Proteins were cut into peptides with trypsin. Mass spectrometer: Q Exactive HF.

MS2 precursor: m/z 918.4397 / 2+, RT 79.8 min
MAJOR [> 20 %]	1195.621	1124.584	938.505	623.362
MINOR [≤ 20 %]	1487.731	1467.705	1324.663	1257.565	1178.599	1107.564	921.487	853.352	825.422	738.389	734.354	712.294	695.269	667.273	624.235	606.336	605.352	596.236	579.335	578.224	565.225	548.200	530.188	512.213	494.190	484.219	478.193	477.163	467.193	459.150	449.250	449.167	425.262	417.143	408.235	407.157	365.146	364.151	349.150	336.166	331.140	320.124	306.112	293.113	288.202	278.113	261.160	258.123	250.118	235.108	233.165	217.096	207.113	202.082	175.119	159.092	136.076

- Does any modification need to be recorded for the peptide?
  No, there is none to report.

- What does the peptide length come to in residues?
  15 amino acid residues.

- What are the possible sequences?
    FSNYEAWLSDPTHIR: high

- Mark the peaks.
  175.119 [y(1)], 288.202 [y(2)], 425.262 [y(3)], 623.362 [y(5)], 738.389 [y(6)], 825.422 [y(7)], 938.505 [y(8)], 1124.584 [y(9)], 1195.621 [y(10)], 1324.663 [y(11)], 1487.731 [y(12)], 235.108 [b(2)], 349.150 [b(3)], 512.213 [b(4)], 712.294 [b(6)], 408.235 [y(3)-NH3], 605.352 [y(5)-H2O], 606.336 [y(5)-NH3], 921.487 [y(8)-NH3], 1107.564 [y(9)-NH3], 1178.599 [y(10)-NH3], 217.096 [b(2)-H2O], 331.140 [b(3)-H2O], 624.235 [b(5)-NH3], 695.269 [b(6)-NH3], 207.113 [a(2)], 484.219 [a(4)], 202.082 [int(SN)], 250.118 [int(NY-CO)], 258.123 [int(AW)], 278.113 [int(NY)], 293.113 [int(YE)], 336.166 [int(PTH)], 364.151 [int(YEA)], 365.146 [int(SNY)], 407.157 [int(NYE)], 449.250 [int(PTHI)], 478.193 [int(NYEA)], 494.190 [int(SNYE)], 136.076 [imm(Y)], 159.092 [imm(W)]

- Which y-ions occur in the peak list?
  y1, y2, y3, y5, y6, y7, y8, y9, y10, y11 and y12.